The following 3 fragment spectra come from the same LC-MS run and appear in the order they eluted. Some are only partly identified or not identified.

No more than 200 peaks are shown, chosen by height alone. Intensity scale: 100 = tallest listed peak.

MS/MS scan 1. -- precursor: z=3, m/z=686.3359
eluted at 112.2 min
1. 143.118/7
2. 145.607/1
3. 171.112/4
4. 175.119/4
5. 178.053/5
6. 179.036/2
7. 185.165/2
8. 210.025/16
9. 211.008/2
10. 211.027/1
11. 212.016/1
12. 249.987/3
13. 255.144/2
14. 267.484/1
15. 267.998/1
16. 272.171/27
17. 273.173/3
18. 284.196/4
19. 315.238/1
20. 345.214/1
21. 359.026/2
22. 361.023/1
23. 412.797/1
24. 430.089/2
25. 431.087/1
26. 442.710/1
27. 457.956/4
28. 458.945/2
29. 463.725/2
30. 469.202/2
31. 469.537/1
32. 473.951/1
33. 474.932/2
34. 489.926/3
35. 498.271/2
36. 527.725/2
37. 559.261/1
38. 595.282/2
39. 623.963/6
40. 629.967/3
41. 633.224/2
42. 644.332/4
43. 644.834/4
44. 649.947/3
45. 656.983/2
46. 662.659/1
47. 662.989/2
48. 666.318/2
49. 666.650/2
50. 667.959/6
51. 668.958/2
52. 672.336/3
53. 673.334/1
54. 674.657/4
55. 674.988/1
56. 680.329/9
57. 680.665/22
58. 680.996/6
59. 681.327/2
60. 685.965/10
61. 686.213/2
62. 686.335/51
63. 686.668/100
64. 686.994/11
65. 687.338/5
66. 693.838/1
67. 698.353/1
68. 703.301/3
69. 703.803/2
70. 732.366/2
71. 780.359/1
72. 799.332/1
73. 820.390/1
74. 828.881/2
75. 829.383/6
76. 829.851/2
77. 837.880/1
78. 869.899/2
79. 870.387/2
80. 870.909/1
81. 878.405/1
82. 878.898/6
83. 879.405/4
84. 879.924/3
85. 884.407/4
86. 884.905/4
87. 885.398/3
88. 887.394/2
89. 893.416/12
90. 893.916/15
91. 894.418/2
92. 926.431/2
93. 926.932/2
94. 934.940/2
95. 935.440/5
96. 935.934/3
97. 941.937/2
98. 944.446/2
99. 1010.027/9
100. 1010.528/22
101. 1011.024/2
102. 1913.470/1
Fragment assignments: 175.119 y1 | 272.171 y2 | 498.271 y4 | 644.332 y10^2 | 837.880 y13^2 | 887.394 y14^2 | 662.659 y16^3 | 171.112 b2 | 284.196 b3 | 926.431 b8 | 463.725 b8^2 | 780.359 b13^2 | 828.881 b14^2 | 893.416 b15^2 | 941.937 b16^2 | 255.144 y2-17 | 595.282 y5-17 | 878.405 y14-18^2 | 878.898 y14-17^2 | 934.940 y15-18^2 | 935.440 y15-17^2 | 820.390 b14-17^2 | 884.407 b15-18^2 | 143.118 a2 | 680.329 p-18^3 | 680.665 p-17^3 | 686.335 p^3 | 273.173 y2 isotope | 644.834 y10^2 isotope | 662.989 y16^3 isotope | 680.996 p-17^3 isotope | 681.327 p-17^3 2nd isotope | 686.668 p^3 isotope | 879.405 y14-17^2 isotope | 884.905 b15-18^2 isotope | 893.916 b15^2 isotope | 894.418 b15^2 2nd isotope | 935.934 y15-17^2 isotope
First choice: AVIVAYDRQPFFNPEPR with a calcium ion in place of two protons (+37.947 Da); the site is not settled, probability 0.90

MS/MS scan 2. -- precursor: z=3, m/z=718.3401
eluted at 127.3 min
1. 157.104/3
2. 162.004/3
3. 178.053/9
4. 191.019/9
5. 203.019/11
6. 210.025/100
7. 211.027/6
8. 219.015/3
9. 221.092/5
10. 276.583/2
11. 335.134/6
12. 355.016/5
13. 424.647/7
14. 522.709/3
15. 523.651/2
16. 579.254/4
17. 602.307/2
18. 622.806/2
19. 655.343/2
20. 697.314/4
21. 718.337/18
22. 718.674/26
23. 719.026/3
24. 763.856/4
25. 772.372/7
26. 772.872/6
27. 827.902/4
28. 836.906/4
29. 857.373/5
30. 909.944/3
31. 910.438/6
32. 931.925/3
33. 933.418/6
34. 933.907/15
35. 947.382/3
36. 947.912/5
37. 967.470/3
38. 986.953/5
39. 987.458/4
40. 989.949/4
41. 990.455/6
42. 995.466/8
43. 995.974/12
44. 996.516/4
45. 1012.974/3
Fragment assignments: 996.516 y8 | 772.372 y13^2 | 909.944 y15^2 | 995.466 y17^2 | 221.092 b2 | 335.134 b3 | 697.314 b12^2 | 763.856 y13-17^2 | 827.902 y14-17^2 | 986.953 y17-17^2 | 857.373 b15-17^2 | 718.337 p^3 | 718.674 p^3 isotope | 772.872 y13^2 isotope | 910.438 y15^2 isotope | 987.458 y17-17^2 isotope | 995.974 y17^2 isotope
First choice: YGNFQAEVPLVHYSSYLK and a calcium ion in place of two protons (+37.947 Da), position not fixed by the fragments, probability 0.40

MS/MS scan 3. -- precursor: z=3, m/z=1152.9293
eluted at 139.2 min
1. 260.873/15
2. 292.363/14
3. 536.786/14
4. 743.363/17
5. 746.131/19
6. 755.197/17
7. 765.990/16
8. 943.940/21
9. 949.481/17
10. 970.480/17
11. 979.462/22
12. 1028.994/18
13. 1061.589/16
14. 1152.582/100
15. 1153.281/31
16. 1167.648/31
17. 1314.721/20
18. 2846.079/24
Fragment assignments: 1167.648 y11 | 1314.721 y12 | 743.363 b6 | 943.940 b17^2 | 979.462 b18^2 | 1152.582 p^3
First choice: RNETLEKGEGIDWGTAEALAFGSLVLEGTHVR as its M+1 isotope, probability 0.60

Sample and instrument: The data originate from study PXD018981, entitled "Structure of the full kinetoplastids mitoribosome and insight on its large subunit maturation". The study covers Leishmania tarentolae and Trypanosoma cruzi cruzi. The proteins underwent trypsin digestion. Spectra from Q Exactive.